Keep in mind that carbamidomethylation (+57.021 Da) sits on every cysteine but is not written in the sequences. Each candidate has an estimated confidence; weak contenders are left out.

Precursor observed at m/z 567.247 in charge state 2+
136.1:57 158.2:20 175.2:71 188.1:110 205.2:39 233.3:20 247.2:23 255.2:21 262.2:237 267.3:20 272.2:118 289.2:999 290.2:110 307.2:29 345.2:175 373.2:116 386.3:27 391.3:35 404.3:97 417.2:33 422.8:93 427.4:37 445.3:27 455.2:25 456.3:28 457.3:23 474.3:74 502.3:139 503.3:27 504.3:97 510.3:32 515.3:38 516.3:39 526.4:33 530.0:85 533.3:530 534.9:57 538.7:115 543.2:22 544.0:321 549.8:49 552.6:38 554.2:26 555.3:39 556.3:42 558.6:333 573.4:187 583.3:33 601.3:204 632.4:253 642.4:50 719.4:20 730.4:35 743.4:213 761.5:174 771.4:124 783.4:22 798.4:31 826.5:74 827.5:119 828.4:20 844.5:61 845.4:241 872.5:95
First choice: EY(+79.97)EKLESR - 99%
Modifications: phosphorylation on Y2; Theoretical neutral mass: 1132.4802 Da; Backbone bonds with an ion: 6 of 7; Protein: Nuclear GTPase SLIP-GC (NUGGC, Q68CJ6); Location: 49-56; Precursor neutral mass: 1132.479 Da; Order taken from the database: E1-Y2
Ion assignments: y(1)-17 (158.2) | y(1) (175.2) | y(2) (262.2) | a(2) (345.2) | b(2) (373.2) | y(3) (391.3) | a(3) (474.3) | b(3) (502.3) | b(3) isotope (503.3) | y(4) (504.3) | precursor-18^2+ (558.6) | y(5) (632.4) | b(5) (743.4) | y(6) (761.5) | b(6) (872.5)

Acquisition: This sample is of Homo sapiens origin. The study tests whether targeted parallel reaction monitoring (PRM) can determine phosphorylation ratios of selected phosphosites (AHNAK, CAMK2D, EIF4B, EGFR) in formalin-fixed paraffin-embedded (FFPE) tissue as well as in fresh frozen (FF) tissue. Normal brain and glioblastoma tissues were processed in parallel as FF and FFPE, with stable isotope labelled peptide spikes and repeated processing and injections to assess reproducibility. Sample details: material: fresh frozen brain tissue; clinical group: glioblastoma multiforme. Measured on Orbitrap Fusion Lumos. Fragments were measured at unit resolution, so match them within 0.5 m/z.